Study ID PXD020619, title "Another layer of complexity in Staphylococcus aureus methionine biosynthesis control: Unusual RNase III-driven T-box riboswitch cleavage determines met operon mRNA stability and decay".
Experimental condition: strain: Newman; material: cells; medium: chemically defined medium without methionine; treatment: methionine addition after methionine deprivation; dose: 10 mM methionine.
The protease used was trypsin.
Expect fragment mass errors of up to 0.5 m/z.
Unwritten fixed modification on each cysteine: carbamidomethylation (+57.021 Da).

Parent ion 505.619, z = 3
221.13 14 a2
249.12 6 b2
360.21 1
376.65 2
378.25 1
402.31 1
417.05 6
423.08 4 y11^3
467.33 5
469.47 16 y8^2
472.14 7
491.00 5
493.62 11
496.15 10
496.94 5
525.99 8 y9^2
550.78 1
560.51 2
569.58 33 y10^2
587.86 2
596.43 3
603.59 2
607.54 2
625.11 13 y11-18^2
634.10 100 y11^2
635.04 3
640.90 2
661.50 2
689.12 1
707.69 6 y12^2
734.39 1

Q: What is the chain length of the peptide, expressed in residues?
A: Peptide length = 13 residues.

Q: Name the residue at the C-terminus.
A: Arginine, i.e. R.

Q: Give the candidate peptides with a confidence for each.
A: TFESIGKPLPNRR [0.99]

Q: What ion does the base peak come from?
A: The signal at m/z 634.10 corresponds to y11^2, namely the last 11 residues (ESIGKPLPNRR), charge 2+.

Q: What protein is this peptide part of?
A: Dihydrofolate reductase (folA, P0A017), residues 47 to 59 (other genes whose proteins hold it: 6).

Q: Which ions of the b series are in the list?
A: b2.